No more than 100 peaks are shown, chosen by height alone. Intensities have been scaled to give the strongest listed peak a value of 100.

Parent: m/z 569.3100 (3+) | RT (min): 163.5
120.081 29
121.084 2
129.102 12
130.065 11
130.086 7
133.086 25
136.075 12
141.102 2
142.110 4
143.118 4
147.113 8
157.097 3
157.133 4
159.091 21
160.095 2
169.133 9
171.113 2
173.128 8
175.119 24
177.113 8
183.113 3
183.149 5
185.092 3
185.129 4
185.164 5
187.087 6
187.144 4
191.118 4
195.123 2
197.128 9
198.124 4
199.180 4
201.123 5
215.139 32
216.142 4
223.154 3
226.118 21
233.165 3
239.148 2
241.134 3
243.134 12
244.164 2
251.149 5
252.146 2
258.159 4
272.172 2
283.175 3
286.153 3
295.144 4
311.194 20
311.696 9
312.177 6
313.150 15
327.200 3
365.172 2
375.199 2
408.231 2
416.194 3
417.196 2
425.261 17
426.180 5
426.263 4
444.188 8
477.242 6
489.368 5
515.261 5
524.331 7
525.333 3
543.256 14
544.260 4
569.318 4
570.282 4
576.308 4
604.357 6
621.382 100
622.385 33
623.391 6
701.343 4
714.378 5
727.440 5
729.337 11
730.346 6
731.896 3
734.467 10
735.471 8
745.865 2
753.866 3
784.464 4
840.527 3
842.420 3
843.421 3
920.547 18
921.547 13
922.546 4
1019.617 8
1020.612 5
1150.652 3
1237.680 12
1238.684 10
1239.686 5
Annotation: 175.119 [y1+ +R], 312.177 [y2+ +H], 425.261 [y3+ +L], 524.331 [y4+ +V], 621.382 [y5+ +P], 311.194 [y5++], 734.467 [y6+ +L], 920.547 [y7+ +W], 1019.617 [y8+ +V], 1150.652 [y9+ +M], 1237.680 [y10+ +S], 731.896 [y12++ +PQ], 243.134 [b2+ +LE], 408.231 [y3-NH3+], 604.357 [y5-NH3+], 215.139 [a2+], 169.133 [internal PV-CO], 197.128 [internal PV], 198.124 [internal PQ-CO], 223.154 [internal LH-CO], 226.118 [internal PQ], 251.149 [internal LH], 258.159 [internal VW-CO], 286.153 [internal VW], 313.150 [internal PQS], 417.196 [internal MVW], 444.188 [internal PQSM], 543.256 [internal PQSMV], 729.337 [internal PQSMVW], 159.091 [Imm-W], 160.095 [Imm-W M+1], 216.142 [a2+ M+1], 311.696 [y5++ M+1], 426.263 [y3+ M+1], 525.333 [y4+ M+1], 544.260 [internal PQSMV M+1], 622.385 [y5+ M+1], 623.391 [y5+ M+2], 730.346 [internal PQSMVW M+1], 735.471 [y6+ M+1], 921.547 [y7+ M+1], 922.546 [y7+ M+2], 1020.612 [y8+ M+1], 1238.684 [y10+ M+1], 1239.686 [y10+ M+2]
ID: LEPQSMVWLPVLHR selected as M+1
Reliability: high
Not ruled out: none
Chemical formula: C79H125N21O19S
Calculated monoisotopic mass: 1703.9181 Da
Intensity explained: 65%
Order not fixed by the main ion series: L1-E2, P3-Q4

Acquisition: This one is from Homo sapiens. The sample: run type: fraction series; strain: HEK293; material: cells; dose: 250 µg peptide; fraction: 06. Digestion: trypsin. For these spectra the fragmentation method was HCD.